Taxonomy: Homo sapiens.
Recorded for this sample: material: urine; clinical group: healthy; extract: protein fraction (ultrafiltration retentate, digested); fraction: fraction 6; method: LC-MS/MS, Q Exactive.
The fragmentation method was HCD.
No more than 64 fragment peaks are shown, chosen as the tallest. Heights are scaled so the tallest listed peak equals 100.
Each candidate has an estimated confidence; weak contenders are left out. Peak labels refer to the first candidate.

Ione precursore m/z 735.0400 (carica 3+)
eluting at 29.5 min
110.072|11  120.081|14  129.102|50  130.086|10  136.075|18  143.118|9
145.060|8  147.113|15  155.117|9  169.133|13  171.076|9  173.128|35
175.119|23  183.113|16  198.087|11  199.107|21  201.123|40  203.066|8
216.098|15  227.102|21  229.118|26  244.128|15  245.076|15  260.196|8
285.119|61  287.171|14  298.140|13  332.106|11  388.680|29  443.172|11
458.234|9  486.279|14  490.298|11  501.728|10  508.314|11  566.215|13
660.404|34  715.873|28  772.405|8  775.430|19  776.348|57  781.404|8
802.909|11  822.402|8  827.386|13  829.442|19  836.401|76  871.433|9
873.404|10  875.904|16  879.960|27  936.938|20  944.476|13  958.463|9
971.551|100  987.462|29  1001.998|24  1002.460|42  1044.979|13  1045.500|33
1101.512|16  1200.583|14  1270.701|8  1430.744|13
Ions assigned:
| m/z | ion |
|---|---|
| 971.551 | y9 |
| 201.123 | b2 |
| 173.128 | a2 |
| 660.404 | y6 |
| 1045.500 | y19^2 |
| 715.873 | y13^2 |
| 879.960 | y16^2 |
| 1001.998 | y18^2 |
| 175.119 | y1 |
| 775.430 | y7 |
| 829.442 | y15^2 |
| 183.113 | b2-H2O |
| 486.279 | y9^2 |
| 298.140 | b3-H2O |
| 944.476 | y17^2 |
| 1430.744 | y13 |
| 490.298 | y4 |
| 332.106 | SDE internal |
| 958.463 | b18^2 |
| 1270.701 | y12 |
Matches:
* LSDETNIC(cam)NGKPVDGLTTLR: 99%
Mods: carbamidomethylation on C8
Source protein: Proteoglycan 4 (PRG4, Q92954)
Location: 1139-1158